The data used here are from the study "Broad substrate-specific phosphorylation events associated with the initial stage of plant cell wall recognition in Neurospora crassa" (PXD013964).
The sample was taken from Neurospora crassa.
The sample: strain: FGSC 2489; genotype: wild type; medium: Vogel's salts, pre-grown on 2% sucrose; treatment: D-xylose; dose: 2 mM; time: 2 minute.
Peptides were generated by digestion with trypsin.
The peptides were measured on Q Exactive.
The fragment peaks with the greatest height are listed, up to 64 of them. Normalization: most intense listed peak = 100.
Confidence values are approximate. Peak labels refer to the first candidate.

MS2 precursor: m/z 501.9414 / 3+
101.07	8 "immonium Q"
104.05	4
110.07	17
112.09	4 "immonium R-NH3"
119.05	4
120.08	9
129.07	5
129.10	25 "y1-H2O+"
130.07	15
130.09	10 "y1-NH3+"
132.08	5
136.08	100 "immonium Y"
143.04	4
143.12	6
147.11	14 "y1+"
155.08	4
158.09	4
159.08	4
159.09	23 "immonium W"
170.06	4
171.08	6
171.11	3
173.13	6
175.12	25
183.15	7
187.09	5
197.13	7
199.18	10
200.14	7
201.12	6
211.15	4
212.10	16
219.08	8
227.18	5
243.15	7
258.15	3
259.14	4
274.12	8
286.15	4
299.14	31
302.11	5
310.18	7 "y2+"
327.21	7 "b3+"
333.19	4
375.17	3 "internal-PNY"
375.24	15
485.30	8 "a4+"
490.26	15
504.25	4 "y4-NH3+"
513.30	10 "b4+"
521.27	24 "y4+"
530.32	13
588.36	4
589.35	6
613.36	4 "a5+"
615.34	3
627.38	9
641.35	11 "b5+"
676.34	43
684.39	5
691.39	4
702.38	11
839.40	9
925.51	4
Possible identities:
  RLGWQATGLPNYK: 99%
Modifications: none
Calculated mass: 1502.7994 Da
Error: +2.0 ppm
Explained intensity: 39%
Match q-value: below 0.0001
Source protein: Mannan polymerase complexes MNN9 subunit (NCU02635, Q7SDH5)
Protein positions: 355-367
Taxon: Neurospora crassa
Neutral mass: 1502.802 Da
Order not shown by the fragments: R1-G3, A6-L9, P10-N11